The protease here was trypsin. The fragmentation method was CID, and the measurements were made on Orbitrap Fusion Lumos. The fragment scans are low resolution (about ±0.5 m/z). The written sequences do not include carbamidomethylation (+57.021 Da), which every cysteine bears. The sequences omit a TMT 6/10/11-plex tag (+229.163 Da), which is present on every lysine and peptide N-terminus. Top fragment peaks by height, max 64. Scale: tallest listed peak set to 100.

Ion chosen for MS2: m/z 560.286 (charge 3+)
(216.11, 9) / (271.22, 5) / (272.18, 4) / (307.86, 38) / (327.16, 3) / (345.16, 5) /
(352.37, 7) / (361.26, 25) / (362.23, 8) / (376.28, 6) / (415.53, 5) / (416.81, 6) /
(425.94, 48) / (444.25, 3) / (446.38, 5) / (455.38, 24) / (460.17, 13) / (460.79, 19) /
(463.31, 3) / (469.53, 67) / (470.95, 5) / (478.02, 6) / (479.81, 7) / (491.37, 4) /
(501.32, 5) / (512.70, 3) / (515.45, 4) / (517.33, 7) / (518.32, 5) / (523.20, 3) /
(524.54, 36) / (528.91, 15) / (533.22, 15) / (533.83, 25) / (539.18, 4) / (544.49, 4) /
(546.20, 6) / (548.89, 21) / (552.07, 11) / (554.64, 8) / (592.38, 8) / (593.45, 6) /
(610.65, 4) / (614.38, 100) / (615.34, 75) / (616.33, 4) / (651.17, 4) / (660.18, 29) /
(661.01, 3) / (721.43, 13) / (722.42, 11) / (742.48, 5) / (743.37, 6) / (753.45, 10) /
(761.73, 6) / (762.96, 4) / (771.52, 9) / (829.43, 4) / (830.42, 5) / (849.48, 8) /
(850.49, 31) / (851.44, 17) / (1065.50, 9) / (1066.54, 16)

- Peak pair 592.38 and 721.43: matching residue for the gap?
  The peaks are 129.05 apart, matching glutamate (E) with residue mass 129.04.

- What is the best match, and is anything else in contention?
  GGFTEESQPGVWR
Probability: 0.99
Other candidates: nothing close

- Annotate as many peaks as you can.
  614.38 = y5, 469.53 = b7(2+), 425.94 = b6(2+), 307.86 = y5(2+), 524.54 = b8-H2O(2+), 850.49 = b6, 361.26 = y2, 851.44 = b6 M+1, 533.22 = b8(2+), 460.17 = y3 or b7-H2O(2+), 721.43 = b5, 1065.50 = b8, 362.23 = y2 M+1, 592.38 = b4, 517.33 = y4, 479.81 = y8(2+), 416.81 = b6-H2O(2+), 742.48 = y6, 829.43 = y7, 544.49 = y9(2+), 491.37 = b3, 463.31 = a3

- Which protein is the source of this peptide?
  E3 ubiquitin-protein ligase pellino homolog 2 (PELI2, Q9HAT8), residues 197 to 209.

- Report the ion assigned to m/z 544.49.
  Ion: y9(2+). m/z: 544.49. Corresponds to the last 9 residues (EESQPGVWR), charge 2+.

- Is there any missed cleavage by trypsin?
  Missed sites: 0.

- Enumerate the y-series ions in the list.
  y2, y4, y5, y6, y7, y8 and y9.